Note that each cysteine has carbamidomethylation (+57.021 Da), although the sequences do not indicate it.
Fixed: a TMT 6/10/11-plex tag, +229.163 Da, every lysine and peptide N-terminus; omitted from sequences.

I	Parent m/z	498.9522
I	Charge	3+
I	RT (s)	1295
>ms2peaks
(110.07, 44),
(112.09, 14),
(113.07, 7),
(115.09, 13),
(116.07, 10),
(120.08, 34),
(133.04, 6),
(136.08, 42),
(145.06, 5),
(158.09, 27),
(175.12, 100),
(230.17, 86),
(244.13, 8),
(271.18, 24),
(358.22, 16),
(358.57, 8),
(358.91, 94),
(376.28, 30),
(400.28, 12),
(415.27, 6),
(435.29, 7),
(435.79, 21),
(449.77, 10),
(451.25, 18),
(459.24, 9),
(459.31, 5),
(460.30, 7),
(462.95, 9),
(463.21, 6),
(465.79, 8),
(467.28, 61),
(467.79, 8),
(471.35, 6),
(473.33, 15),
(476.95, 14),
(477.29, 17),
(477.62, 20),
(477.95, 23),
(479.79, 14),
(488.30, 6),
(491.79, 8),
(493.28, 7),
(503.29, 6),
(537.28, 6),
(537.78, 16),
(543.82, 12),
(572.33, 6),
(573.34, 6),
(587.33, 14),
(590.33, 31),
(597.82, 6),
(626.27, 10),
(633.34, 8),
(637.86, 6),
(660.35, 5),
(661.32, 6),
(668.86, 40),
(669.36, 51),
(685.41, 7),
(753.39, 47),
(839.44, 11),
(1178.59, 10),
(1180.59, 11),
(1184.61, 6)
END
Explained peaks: [(175.12, "y(1) +R"), (537.28, "y(4) +QSF"), (597.82, "y(8)++"), (415.27, "b(4)++"), (479.79, "b(5)++ +E"), (543.82, "b(6)++ +Q"), (587.33, "b(7)++ +S"), (158.09, "y(1)-NH3"), (493.28, "parent-NH3+++"), (112.09, "immonium R-NH3"), (120.08, "immonium F"), (230.17, "intact tag")]
Potential peptides:
1. AKGNEQSFR, probability 99%
Modifications: only the fixed ones
Chemical formula: C59[13C]8H109N17[15N]2O19
Share of listed intensity explained: 27%
Observed mass: 1493.835 Da

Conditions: Species sampled: Mus musculus. Proteolytic enzyme: trypsin. Instrument: Orbitrap Exploris 240; fragmentation: HCD.